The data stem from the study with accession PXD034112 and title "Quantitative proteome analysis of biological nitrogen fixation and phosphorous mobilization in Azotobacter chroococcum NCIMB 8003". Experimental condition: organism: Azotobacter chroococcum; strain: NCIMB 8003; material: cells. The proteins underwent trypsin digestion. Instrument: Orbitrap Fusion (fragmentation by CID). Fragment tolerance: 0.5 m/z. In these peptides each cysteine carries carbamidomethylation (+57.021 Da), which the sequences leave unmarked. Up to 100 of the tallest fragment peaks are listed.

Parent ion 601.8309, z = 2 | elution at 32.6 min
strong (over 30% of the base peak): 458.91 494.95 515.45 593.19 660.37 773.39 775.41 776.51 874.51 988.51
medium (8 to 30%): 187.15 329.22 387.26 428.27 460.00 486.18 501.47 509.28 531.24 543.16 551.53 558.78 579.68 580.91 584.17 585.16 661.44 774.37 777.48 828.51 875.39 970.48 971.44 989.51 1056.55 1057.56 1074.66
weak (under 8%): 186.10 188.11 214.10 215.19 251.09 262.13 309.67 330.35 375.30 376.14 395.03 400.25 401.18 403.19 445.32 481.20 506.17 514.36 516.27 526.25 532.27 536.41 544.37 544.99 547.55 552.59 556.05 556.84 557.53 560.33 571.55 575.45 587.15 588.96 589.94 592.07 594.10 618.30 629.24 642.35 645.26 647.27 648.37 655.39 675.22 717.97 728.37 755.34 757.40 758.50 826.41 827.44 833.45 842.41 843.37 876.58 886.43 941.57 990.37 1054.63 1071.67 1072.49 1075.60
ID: TLNVDERLDK
P(correct): 99%
Other contenders: n/a
Chemical formula: C50H87N15O19
Monoisotopic mass: 1201.6303 Da
Precursor error: +14.1 ppm
Share of listed intensity explained: 57%
Bond coverage: 9 of 9
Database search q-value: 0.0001
Labelled peaks:
494.95,y8 2+
775.41,y6
988.51,y8
660.37,y5
593.19,prec-H2O 2+
776.51,y6 M+1
874.51,y7
1056.55,b9
329.22,b3
989.51,y8 M+1
551.53,y9 2+
531.24,y4
187.15,a2
661.44,y5 M+1
543.16,b5
828.51,b7
971.44,y8-NH3
970.48,y8-H2O
875.39,y7 M+1
1057.56,b9 M+1
428.27,b4
215.19,b2
532.27,y4 M+1
941.57,b8
526.25,b5-NH3
757.40,y6-H2O
400.25,a4
642.35,y5-H2O
262.13,y2
375.30,y3
655.39,b6-NH3
514.36,y4-NH3